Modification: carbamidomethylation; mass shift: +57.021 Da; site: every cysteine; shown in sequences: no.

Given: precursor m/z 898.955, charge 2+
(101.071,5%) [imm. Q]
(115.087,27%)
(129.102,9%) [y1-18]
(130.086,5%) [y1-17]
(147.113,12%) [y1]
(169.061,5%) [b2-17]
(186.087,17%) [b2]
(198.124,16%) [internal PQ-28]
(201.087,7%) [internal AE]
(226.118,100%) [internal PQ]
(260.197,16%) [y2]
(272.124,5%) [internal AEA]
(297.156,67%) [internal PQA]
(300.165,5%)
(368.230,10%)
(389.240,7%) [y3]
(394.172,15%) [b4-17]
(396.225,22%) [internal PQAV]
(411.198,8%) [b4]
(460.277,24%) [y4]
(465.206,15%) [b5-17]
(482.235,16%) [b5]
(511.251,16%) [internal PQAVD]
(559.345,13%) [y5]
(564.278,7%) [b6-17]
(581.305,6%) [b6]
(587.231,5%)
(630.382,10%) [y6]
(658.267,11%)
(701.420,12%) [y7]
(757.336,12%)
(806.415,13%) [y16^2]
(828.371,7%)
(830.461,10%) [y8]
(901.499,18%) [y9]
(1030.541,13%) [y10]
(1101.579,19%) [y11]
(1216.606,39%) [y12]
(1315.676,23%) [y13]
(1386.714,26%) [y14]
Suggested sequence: ANPQAVDAEAEAAVAELK
P(correct): 0.99
Formula: C76H125N21O29
Matched intensity: 89%
Cleavages seen: 15 of 17
Protein match: Valine--tRNA ligase (valS, Q7WHM6)

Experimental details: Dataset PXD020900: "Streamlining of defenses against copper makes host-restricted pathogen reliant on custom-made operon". Species of origin: Bordetella bronchiseptica. The study examines how Bordetella species cope with copper excess. Bacteria grown in Stainer-Scholte medium with or without 2 mM CuSO4 were analysed by shotgun proteomics of soluble and insoluble fractions to find copper-induced proteins. French press lysis; ultracentrifugation into soluble and insoluble fractions; short SDS-PAGE stacking, one gel slice per sample, in-gel trypsin digestion; nanoLC C18 500 mm, 170 min gradient; Q Exactive HCD top-15 DDA. Recorded for this sample: material: cells; medium: Stainer-Scholte medium. Digested with trypsin. MS used: Q Exactive.